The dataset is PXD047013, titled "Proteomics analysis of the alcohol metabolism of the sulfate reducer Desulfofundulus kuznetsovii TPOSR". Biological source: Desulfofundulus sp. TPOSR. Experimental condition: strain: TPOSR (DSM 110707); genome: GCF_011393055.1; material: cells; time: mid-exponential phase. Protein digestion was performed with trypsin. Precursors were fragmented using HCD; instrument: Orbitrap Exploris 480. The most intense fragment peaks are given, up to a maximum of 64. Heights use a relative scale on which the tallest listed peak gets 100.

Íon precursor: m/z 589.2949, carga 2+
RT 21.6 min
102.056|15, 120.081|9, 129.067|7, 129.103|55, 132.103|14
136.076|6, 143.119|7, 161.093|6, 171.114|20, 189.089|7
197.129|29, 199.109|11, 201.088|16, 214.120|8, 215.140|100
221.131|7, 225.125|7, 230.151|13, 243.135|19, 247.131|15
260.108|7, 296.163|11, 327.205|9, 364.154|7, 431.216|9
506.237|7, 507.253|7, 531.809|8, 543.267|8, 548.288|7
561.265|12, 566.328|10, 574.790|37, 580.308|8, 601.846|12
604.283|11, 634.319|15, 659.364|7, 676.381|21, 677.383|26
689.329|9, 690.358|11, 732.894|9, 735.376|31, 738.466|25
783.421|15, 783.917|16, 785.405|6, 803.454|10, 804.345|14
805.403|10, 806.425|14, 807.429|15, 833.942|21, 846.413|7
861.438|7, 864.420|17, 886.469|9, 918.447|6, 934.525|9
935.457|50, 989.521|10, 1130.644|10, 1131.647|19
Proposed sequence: EIAETKMQDL, probability 0.99
Precursor mass error: +4.8 ppm
Cleavages seen: 7 of 9
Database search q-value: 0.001
Precursor neutral mass: 1176.575 Da
Cleavage: one end was not made by the enzyme
Labelled peaks:
- y(1), 132.10
- y(2), 247.13
- y(4), 506.24
- y(5), 634.32
- y(6), 735.38
- y(7), 864.42
- y(8), 935.46
- b(2), 243.14
- y(7)-H2O, 846.41
- b(2)-H2O, 225.13
- b(3)-H2O, 296.16
- a(1), 102.06
- a(2), 215.14